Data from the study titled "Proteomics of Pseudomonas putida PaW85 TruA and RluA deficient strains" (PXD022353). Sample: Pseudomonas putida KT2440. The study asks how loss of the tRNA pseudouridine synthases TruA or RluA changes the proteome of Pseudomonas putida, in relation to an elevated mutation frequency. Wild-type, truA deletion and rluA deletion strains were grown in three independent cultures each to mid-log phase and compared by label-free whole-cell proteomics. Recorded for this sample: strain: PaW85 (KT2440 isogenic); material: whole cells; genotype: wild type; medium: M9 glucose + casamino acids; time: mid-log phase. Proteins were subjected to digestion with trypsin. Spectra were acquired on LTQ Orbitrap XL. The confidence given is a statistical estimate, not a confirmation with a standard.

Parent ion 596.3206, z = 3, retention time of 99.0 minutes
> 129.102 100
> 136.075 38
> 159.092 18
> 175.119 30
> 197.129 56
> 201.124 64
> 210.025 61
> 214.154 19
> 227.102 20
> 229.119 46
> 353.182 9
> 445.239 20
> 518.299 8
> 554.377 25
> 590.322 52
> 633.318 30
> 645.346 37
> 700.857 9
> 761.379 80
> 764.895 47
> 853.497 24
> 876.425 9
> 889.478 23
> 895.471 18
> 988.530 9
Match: QLQQGMIVKQDELTR
Assignment confidence: 0.99
Mods: none
Calculated monoisotopic mass: 1785.9407 Da
Precursor error: -0.4 ppm
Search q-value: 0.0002
Species: Pseudomonas putida
Order taken from the database: Q1-Q4, G5-I7, E12-T14
Matched peaks: y6 761.379 | p-18^3+ 590.322 | y13-17^2+ 764.895 | y11^2+ 645.346 | y1 175.119 | y5 633.318 | y7 889.478 | y7^2+ 445.239 | a2 214.154 | b3-17 353.182 | y12-17^2+ 700.857 | y8 988.530 | y4 518.299